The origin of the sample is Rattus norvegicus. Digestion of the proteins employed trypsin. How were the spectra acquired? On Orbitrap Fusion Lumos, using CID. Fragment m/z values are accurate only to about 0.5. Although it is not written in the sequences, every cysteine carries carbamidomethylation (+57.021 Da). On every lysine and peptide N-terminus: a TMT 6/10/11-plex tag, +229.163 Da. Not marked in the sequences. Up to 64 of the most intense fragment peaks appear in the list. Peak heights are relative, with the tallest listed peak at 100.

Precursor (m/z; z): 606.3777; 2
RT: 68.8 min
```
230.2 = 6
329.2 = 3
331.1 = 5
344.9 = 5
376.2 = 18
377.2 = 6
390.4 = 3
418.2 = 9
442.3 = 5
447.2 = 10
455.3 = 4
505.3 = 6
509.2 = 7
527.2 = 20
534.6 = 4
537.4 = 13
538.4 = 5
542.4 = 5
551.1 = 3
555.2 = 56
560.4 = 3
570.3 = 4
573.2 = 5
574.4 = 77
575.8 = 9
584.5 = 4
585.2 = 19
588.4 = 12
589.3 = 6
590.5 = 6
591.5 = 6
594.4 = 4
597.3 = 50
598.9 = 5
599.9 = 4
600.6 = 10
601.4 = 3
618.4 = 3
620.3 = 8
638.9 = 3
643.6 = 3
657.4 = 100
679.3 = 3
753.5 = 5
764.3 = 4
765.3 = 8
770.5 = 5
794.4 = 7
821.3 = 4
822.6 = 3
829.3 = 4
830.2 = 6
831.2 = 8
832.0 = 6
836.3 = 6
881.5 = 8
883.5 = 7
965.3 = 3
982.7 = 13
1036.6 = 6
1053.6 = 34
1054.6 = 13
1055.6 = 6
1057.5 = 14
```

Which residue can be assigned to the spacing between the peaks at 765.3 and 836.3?
The spacing comes out at 71.0. That corresponds to alanine (A), residue mass 71.0.

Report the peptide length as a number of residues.
It contains 7 residues.

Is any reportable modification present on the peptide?
No modification to report.

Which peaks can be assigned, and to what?
b1 at 331.1; y1 at 376.2; y1 13C at 377.2; b2 at 418.2; y2 at 447.2; a3 at 527.2; y3-H2O at 542.4; b3 at 555.2; y3 at 560.4; p-H2O^2 at 597.3; y4 at 657.4; b5 at 765.3; y5 at 794.4; b6 at 836.3; y6 at 881.5

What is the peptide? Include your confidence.
TSHPLAK
P(correct): 0.99
Close rivals: nothing close

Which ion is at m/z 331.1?
The peak at m/z 331.1 is assigned to b1, which represents the first residue (T), charge 1+.

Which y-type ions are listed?
y1, y2, y3, y4, y5 and y6.

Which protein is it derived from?
Parkinson disease protein 7 homolog (Park7, O88767), residues 124 to 130.